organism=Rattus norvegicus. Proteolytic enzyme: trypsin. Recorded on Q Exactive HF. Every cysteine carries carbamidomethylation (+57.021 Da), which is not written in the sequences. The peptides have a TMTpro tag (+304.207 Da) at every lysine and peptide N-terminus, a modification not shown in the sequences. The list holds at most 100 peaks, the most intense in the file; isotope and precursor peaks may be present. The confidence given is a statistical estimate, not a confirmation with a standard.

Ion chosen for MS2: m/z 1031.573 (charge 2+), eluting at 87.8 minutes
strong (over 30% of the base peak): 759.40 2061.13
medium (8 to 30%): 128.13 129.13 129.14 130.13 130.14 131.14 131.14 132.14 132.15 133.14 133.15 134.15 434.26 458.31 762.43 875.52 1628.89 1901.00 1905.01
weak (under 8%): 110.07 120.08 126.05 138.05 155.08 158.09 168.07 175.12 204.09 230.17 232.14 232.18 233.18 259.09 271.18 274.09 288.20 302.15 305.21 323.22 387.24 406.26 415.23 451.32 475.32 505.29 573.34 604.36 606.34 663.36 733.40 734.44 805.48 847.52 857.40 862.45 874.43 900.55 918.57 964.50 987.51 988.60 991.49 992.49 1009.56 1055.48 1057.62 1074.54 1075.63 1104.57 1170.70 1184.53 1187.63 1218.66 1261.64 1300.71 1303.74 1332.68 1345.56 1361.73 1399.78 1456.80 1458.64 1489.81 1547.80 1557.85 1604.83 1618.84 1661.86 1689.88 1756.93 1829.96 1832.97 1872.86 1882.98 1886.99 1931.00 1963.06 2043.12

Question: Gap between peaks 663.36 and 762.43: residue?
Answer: The two peaks differ by 99.07; this matches valine (V), residue mass 99.07.

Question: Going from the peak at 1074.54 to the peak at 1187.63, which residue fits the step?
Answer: The gap amounts to 113.09; the matching residue is leucine or isoleucine (L/I) at residue mass 113.08.

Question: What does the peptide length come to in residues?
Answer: Number of residues: 17.

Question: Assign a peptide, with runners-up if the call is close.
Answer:
1) EATGVLLSIDGEDGIIR | 99%

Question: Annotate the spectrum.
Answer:
* 128.13 = reporter
* 129.13 = reporter
* 129.14 = reporter
* 130.13 = reporter
* 130.14 = reporter
* 131.14 = reporter
* 131.14 = reporter
* 132.14 = reporter
* 132.15 = reporter
* 133.14 = reporter
* 133.15 = reporter
* 134.15 = reporter
* 158.09 = y1-NH3
* 175.12 = y1
* 271.18 = y2-NH3
* 288.20 = y2
* 305.21 = whole tag
* 406.26 = a1
* 434.26 = b1
* 458.31 = y4
* 505.29 = b2
* 573.34 = y5
* 606.34 = b3
* 663.36 = b4
* 734.44 = a5
* 759.40 = y7
* 762.43 = b5
* 847.52 = a6
* 857.40 = y8-NH3
* 874.43 = y8
* 875.52 = b6
* 987.51 = y9
* 988.60 = b7
* 1057.62 = b8-H2O
* 1074.54 = y10
* 1075.63 = b8
* 1170.70 = b9-H2O
* 1187.63 = y11
* 1300.71 = y12
* 1303.74 = b10
* 1399.78 = y13
* 1456.80 = y14
* 1489.81 = b12
* 1557.85 = y15
* 1604.83 = b13
* 1628.89 = y16
* 1661.86 = b14
* 1756.93 = b15-H2O
Probably mixed in: RLSLESEGANEGAAAAPELSALEEAFR [z=3] - y11 1261.64, y12 1332.68, b10 1361.73, b12 1547.80, b13 1618.84, b14 1689.88